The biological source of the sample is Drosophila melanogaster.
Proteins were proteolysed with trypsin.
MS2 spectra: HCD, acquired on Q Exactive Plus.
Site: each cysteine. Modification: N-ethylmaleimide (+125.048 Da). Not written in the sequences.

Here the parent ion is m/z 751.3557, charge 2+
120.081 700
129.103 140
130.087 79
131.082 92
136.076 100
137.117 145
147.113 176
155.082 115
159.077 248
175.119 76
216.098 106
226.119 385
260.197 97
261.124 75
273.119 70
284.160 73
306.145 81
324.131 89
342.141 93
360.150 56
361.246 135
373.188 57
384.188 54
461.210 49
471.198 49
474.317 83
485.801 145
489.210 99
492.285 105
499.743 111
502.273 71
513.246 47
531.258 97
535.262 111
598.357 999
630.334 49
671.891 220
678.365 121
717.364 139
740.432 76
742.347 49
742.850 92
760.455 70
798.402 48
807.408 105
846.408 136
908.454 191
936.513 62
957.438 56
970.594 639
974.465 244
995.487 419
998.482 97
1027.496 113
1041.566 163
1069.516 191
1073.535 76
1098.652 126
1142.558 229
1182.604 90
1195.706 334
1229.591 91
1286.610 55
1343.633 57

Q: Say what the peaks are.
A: 120.081 imm. F | 995.487 y8 | 159.077 b2 | 1142.558 y9 | 908.454 y7 | 147.113 y1 | 129.103 y1-H2O | 361.246 y3 | 678.365 y5 | 216.098 b3 | 807.408 y6 | 492.285 y4 | 489.210 b6-H2O | 260.197 y2 | 342.141 b5-H2O | 131.082 a2 | 1229.591 y10 | 130.087 y1-NH3 | 273.119 b4 | 1343.633 y12 | 360.150 b5 | 1286.610 y11 | 742.347 precursor-H2O++

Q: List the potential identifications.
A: TGGGSFSTEWMTLK
Certainty: 99%
Other contenders: -

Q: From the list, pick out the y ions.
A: y1, y2, y3, y4, y5, y6, y7, y8, y9, y10, y11 and y12.

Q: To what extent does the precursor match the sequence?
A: Calc. m/z 751.3532, error +3.3 ppm.